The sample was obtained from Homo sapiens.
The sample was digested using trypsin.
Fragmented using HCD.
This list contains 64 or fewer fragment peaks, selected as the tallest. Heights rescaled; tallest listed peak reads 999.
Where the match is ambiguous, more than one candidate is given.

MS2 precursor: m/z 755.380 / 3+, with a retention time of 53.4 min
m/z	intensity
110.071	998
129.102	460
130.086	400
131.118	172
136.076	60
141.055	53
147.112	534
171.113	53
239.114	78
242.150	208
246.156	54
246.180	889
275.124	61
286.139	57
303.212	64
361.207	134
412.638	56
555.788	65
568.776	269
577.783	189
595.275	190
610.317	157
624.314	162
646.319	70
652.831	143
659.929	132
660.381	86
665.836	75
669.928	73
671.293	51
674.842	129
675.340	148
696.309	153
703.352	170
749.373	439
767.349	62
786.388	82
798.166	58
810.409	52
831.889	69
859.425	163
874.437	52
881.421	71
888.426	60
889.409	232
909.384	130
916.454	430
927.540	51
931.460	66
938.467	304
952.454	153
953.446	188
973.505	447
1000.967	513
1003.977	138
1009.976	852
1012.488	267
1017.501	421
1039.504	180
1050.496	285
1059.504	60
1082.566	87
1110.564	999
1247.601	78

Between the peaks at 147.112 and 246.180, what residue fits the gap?
Spacing 99.068 -> valine (V), residue mass 99.068.

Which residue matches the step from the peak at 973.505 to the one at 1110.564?
It works out to 137.059, which fits histidine (H) (residue mass 137.059).

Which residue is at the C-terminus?
Lysine, i.e. K.

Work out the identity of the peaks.
147.112 y1, 246.180 y2, 361.207 y3, 859.425 y7, 916.454 y8, 1017.501 y9, 577.783 y10²⁺, 646.319 y11²⁺, 242.150 b2, 660.381 b5, 973.505 b8, 1110.564 b9, 555.788 b9²⁺, 624.314 b10²⁺, 674.842 b11²⁺, 703.352 b12²⁺, 831.889 b14²⁺, 888.426 b15²⁺, 952.454 b16²⁺, 1009.976 b17²⁺, 1059.504 b18²⁺, 129.102 y1-H2O, 130.086 y1-NH3, 568.776 y10-H2O²⁺, 665.836 b11-H2O²⁺, 1000.967 b17-H2O²⁺, 1050.496 b18-H2O²⁺, 1082.566 a9, 749.373 precursor-H2O³⁺, 239.114 internal-HT, 275.124 internal-HH, 110.071 H immonium, 136.076 Y immonium, 675.340 b11²⁺ iso1

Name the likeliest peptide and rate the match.
LQYVRPSEHHTGPC[Carbamidomethyl]LQDVK (secure)

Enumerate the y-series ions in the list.
y1, y2, y3, y7, y8, y9, y10 and y11.

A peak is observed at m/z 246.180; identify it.
Assignment for m/z 246.180: y2, i.e. the last 2 residues (VK), charge 1+.

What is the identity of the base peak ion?
Peak m/z 1110.564 -> b9: the first 9 residues (LQYVRPSEH), charge 1+.

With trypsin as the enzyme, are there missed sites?
None were missed.